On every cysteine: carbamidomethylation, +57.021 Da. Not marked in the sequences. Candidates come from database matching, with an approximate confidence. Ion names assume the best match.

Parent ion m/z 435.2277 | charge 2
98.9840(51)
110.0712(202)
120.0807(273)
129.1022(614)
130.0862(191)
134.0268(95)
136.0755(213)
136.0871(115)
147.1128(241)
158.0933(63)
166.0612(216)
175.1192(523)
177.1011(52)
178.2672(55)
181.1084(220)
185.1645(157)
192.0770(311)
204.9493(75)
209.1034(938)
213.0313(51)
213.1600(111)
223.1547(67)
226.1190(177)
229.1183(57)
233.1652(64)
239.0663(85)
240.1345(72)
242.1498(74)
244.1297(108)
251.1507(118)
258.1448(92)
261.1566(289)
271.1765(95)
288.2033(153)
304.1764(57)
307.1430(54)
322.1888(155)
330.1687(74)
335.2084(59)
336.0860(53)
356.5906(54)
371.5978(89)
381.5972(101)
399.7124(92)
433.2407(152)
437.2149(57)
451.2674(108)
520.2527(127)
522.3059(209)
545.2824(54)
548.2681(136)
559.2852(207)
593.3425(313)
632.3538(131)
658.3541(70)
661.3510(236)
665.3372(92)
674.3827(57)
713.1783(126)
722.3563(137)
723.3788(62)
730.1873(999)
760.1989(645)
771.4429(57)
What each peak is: 110.0712 [imm. H]; 129.1022 [y1-H2O]; 130.0862 [y1-NH3]; 147.1128 [y1]; 181.1084 [a2]; 209.1034 [b2]; 244.1297 [y2-NH3]; 261.1566 [y2]; 304.1764 [b3-H2O]; 322.1888 [b3]; 330.1687 [int IDT]; 399.7124 [y7 2+]; 433.2407 [y4]; 437.2149 [b4]; 520.2527 [b5-H2O]; 548.2681 [y5]; 661.3510 [y6]
Proposed peptide: AHIDTANK
Chance of being right: 0.99
PTMs: none | Formula: C36H60N12O13 | Theoretical neutral mass: 868.4403 Da | Precursor error: +0.7 ppm | Explained intensity: 35% | Cleavages seen: 6 of 7 | Observed mass: 868.441 Da | Residues the ladder does not order: T5-A6

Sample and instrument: Organisms in this study: Homo sapiens and Mus musculus. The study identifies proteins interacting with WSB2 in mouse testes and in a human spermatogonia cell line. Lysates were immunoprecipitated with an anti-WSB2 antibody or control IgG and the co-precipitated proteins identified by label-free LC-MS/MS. Sample details: material: testis lysate; treatment: anti-WSB2 pull-down. Digestion enzyme: trypsin. For these measurements the instrument was Orbitrap Fusion Lumos. Fragments with a clear isotope pattern were recalculated as singly charged ions.